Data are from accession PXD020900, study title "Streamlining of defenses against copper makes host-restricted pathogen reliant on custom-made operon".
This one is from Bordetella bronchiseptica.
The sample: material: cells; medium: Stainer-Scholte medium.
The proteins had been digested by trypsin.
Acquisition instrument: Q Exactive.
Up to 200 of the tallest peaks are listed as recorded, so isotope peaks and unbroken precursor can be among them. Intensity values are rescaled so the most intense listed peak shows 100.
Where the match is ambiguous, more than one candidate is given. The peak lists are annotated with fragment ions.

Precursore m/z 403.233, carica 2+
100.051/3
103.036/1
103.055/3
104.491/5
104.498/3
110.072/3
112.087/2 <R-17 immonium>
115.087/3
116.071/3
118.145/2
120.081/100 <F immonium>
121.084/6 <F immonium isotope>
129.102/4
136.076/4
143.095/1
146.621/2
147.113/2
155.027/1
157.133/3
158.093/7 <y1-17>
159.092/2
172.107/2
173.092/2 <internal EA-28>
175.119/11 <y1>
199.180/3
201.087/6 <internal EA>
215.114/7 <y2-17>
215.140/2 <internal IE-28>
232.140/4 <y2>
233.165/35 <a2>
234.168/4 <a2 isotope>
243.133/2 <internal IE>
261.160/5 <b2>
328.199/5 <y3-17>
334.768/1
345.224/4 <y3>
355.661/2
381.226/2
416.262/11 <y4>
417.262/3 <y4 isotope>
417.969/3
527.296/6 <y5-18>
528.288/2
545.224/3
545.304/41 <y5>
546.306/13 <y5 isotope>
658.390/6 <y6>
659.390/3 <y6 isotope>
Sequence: FIEALGR
Chance of being right: 0.99
Mods: none
Theoretical neutral mass: 804.4494 Da
Cleavages seen: 6 of 6
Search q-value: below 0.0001
Species: Bordetella bronchiseptica
Residues whose order the peaks leave open: none